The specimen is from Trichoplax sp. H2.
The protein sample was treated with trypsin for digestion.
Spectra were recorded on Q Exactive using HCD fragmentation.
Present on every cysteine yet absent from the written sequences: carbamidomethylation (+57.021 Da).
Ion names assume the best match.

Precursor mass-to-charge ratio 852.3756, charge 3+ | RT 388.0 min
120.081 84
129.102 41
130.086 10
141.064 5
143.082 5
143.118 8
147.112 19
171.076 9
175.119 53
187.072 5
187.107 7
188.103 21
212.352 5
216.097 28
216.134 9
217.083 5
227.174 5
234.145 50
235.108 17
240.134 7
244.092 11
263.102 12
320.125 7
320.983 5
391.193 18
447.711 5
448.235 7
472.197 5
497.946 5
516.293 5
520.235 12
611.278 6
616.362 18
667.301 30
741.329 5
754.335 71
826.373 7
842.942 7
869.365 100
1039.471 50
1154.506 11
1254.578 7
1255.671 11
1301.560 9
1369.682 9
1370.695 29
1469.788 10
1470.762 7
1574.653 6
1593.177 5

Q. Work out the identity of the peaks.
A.
  869.365 y7
  120.081 imm F
  754.335 y6
  175.119 y1
  1039.471 y9
  667.301 y5
  216.097 b2
  188.103 a2
  391.193 y3
  235.108 internal-SF
  520.235 y4
  263.102 internal-DF
  1154.506 y10
  1301.560 y11
  320.125 internal-FDG
  1254.578 b12
  826.373 b8
  187.072 internal-AD
  217.083 internal-TD

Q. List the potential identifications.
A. NTDSGLHTIEADFDGIDSFETDR (confidence 99%)